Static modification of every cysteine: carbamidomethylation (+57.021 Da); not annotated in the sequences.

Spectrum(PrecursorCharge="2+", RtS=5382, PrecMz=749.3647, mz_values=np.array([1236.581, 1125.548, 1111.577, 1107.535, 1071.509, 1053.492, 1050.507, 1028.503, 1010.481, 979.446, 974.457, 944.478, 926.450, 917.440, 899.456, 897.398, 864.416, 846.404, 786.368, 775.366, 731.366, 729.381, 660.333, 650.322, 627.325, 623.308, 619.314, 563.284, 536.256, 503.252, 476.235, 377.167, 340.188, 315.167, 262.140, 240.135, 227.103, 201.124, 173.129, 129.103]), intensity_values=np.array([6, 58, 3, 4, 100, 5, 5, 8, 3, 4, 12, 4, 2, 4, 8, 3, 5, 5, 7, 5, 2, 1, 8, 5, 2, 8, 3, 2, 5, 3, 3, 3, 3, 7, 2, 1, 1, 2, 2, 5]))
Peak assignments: 129.10 [y(1)-H2O], 262.14 [y(2)], 340.19 [int(PEL)], 377.17 [y(3)], 476.24 [y(4)], 503.25 [int(PELY)], 563.28 [y(9)++], 623.31 [y(5)], 627.33 [y(10)++], 650.32 [int(PELYF)], 786.37 [y(6)], 899.46 [y(7)], 1010.48 [y(8)-H2O], 1028.50 [y(8)], 1107.54 [y(9)-H2O], 1125.55 [y(9)], 1236.58 [b(10)]
Likeliest peptide: DEKPELYFVDDK (secure, 99%)
Mods: none
Theoretical neutral mass: 1496.7035 Da
Precursor mass error: +7.6 ppm
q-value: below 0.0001
From protein: Proteasome subunit beta (BN1205_070920, B9PQJ5)
Residues: 204-215
Order taken from the database: D1-E2, D11-K12

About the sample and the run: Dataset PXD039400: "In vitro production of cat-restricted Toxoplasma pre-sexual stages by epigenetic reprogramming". The study covers Homo sapiens and Toxoplasma gondii RH. Conditions of this sample: strain: RH AP2XII-1 mAID / AP2XI-2 mAID; material: infected human foreskin fibroblast cells; genotype: AP2XII-1 and AP2XI-2 conditional double knockdown (auxin-inducible degron); treatment: indole-3-acetic acid (AP2 depletion); time: 48 h; medium: DMEM with 10% fetal bovine serum. Enzyme: trypsin. The data come from Q Exactive HF.